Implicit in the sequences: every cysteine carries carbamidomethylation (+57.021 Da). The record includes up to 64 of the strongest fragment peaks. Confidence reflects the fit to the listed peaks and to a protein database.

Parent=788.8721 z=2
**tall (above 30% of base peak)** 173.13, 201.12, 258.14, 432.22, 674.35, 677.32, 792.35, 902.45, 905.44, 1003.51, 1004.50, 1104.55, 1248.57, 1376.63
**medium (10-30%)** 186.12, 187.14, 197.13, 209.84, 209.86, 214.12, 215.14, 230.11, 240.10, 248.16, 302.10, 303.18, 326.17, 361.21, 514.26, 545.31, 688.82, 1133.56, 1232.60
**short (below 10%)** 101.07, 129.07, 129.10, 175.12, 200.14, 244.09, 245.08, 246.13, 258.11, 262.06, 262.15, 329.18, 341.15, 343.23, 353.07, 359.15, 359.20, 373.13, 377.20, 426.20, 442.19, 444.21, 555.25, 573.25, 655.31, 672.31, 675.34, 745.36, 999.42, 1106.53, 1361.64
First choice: SLGADEVIDYHETK (prob. 0.90)
Mods: none; Calculated mass: 1575.7417 Da; Error: -7.6 ppm; Cleavages seen: 12 of 13; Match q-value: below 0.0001; Observed mass: 1575.730 Da
Annotation:
- y2, 248.16
- y3, 377.20
- y4, 514.26
- y5, 677.32
- y6, 792.35
- y7, 905.44
- y8, 1004.50
- y9, 1133.56
- y10, 1248.57
- y12, 1376.63
- y12++, 688.82
- y13++, 745.36
- b2, 201.12
- b3, 258.14
- b4, 329.18
- b5, 444.21
- b6, 573.25
- b7, 672.31
- y1-H2O, 129.10
- y3-H2O, 359.20
- b5-H2O, 426.20
- b6-H2O, 555.25
- a2, 173.13
- internal GA-CO, 101.07
- internal GA, 129.07
- internal GAD, 244.09
- internal DE, 245.08
- internal GADE, 373.13
Likely also present: LTEQTTDLEIEQR, 2+, precursor 788.39. Ions: y1 175.12, b2 215.14, y2 303.18, y3 432.22, y4 545.31, y5 674.35, y7 902.45, y8 1003.51, y9 1104.55, y10 1232.60

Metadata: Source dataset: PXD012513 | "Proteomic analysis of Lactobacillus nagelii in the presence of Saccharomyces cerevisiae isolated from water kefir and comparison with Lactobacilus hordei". Cultures TCA-precipitated, acetone washed, urea lysis with glass-bead disruption, DTT reduction, chloroacetamide alkylation, trypsin digestion, C18 desalting; nanoLC C18 120 min gradient on Q Exactive HF, data-dependent HCD, label-free. Protease for the digest: trypsin. The instrument in this experiment was Q Exactive HF; ions were fragmented by HCD.